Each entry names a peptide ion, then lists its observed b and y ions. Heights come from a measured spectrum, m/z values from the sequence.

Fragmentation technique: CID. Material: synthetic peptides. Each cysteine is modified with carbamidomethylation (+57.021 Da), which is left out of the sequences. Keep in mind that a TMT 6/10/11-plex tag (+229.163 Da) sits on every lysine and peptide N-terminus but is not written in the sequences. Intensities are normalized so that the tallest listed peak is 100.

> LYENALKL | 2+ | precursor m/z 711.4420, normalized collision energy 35
343.254(21.0) b1
458.787(1.0) y6^2+
489.360(18.0) y2
506.318(11.0) b2
540.319(6.0) y7^2+
602.444(13.0) y3
635.360(24.0) b3
645.895(100.0) b7^2+
673.481(12.0) y4
749.403(11.0) b4
787.524(21.0) y5
820.440(14.0) b5
916.567(18.0) y6
933.524(14.0) b6
1079.630(39.0) y7

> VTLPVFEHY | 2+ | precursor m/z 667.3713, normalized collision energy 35
319.140(24.0) y2
329.239(4.0) b1
396.190(2.0) y6^2+
430.286(10.0) b2
448.183(5.0) y3
543.370(23.0) b3
576.834(77.0) b8^2+
595.251(9.0) y4
640.423(2.0) b4
739.492(38.0) b5
791.372(8.0) y6
886.560(26.0) b6
904.456(1.0) y7
1005.504(5.0) y8
1015.603(100.0) b7

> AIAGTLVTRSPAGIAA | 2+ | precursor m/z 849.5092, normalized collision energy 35
301.207(26.0) b1
371.714(1.0) y8^2+
414.291(29.0) b2
485.328(18.0) b3
499.287(4.0) y6
528.314(1.0) y11^2+
542.350(9.0) b4
556.853(11.0) b9^2+
578.838(2.0) y12^2+
586.320(16.0) y7
600.369(9.0) b10^2+
607.349(2.0) y13^2+
643.398(17.0) b5
648.896(8.0) b11^2+
684.414(21.0) b12^2+
699.409(5.0) y15^2+
712.925(56.0) b13^2+
742.421(13.0) y8
756.482(35.0) b6
769.467(67.0) b14^2+
804.985(100.0) b15^2+
843.468(2.0) y9
855.550(17.0) b7
942.537(19.0) y10
956.598(9.0) b8
1055.621(16.0) y11
1112.699(10.0) b9
1156.668(13.0) y12
1199.731(5.0) b10
1213.690(42.0) y13
1284.727(59.0) y14
1367.821(3.0) b12
1397.811(20.0) y15
1424.842(5.0) b13
1537.926(1.0) b14

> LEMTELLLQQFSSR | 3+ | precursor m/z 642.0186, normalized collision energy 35
248.629(3.6) y4^2+
262.151(20.2) y2
343.254(7.1) b1
349.183(27.4) y3
376.688(21.4) y6^2+
433.230(9.5) y7^2+
472.297(13.1) b2
489.772(13.1) y8^2+
496.251(41.7) y4
546.314(16.7) y9^2+
603.337(20.2) b3
610.835(54.8) y10^2+
624.310(100.0) y5
661.359(6.0) y11^2+
704.385(2.4) b4
726.879(4.8) y12^2+
752.369(51.2) y6
791.401(3.6) y13^2+
833.428(42.9) b5
865.453(26.2) y7
946.512(33.3) b6
978.537(4.8) y8
1059.596(25.0) b7
1172.680(14.3) b8
1300.738(2.4) b9

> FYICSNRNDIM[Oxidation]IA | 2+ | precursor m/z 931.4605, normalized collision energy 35
377.239(2.0) b1
540.302(3.0) b2
653.386(4.0) b3
692.328(1.0) y6
700.335(24.0) b9^2+
743.345(2.0) y12^2+
756.877(7.0) b10^2+
813.417(2.0) b4
830.395(15.0) b11^2+
886.937(7.0) b12^2+
900.449(100.0) b5
1170.593(1.0) b7
1209.535(2.0) y10
1322.619(2.0) y11
1399.663(1.0) b9
1485.682(1.0) y12
1512.747(1.0) b10

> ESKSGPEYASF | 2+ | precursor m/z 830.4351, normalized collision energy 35
359.213(5.0) b1
446.245(5.0) b2
474.282(7.0) b5^2+
487.219(1.0) y4
522.808(5.0) b6^2+
587.329(97.0) b7^2+
668.861(96.0) b8^2+
704.380(100.0) b9^2+
713.314(5.0) y6
747.896(53.0) b10^2+
770.336(2.0) y7
803.503(6.0) b3
857.368(1.0) y8
890.535(6.0) b4
947.556(8.0) b5
1173.652(6.0) b7
1214.625(4.0) y9
1301.657(8.0) y10
1336.715(3.0) b8
1407.752(2.0) b9

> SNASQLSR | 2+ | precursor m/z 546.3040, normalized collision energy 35
175.119(34.5) y1
262.151(17.2) y2
317.202(17.2) b1
375.235(10.3) y3
388.206(6.9) y7^2+
431.245(27.6) b2
502.282(55.2) b3
503.294(24.1) y4
589.314(27.6) b4
590.326(24.1) y5
661.363(20.7) y6
717.373(100.0) b5
775.406(37.9) y7
830.457(96.5) b6
917.489(65.5) b7

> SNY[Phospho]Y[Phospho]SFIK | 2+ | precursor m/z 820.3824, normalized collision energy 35
317.202(9.0) b1
376.276(100.0) y1
431.245(9.0) b2
489.360(38.0) y2
636.428(13.0) y3
674.275(5.0) b3
723.460(15.0) y4
917.305(7.0) b4
966.490(9.0) y5
1004.336(5.0) b5
1151.405(17.0) b6
1209.520(12.0) y6
1264.489(74.0) b7
1323.562(10.0) y7

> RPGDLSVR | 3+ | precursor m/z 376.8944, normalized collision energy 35
175.119(26.0) y1
193.639(6.0) b1^2+
237.655(2.0) y4^2+
242.166(1.0) b2^2+
270.676(9.0) b3^2+
274.187(8.0) y2
328.190(100.0) b4^2+
361.219(40.0) y3
372.206(1.0) y7^2+
384.732(4.0) b5^2+
386.271(2.0) b1
428.248(33.0) b6^2+
474.303(64.0) y4
477.782(38.0) b7^2+
540.346(1.0) b3
589.330(6.0) y5
646.352(4.0) y6
743.405(6.0) y7
855.489(4.0) b6

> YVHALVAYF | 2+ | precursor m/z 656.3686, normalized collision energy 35
329.150(4.0) y2
350.703(14.0) b4^2+
393.234(5.0) b1
400.187(1.0) y3
407.245(27.0) b5^2+
456.779(49.0) b6^2+
492.302(100.0) b2
499.255(2.0) y4
573.829(44.0) b8^2+
612.339(2.0) y5
629.361(4.0) b3
700.398(3.0) b4
813.482(7.0) b5
912.550(8.0) b6
983.588(7.0) b7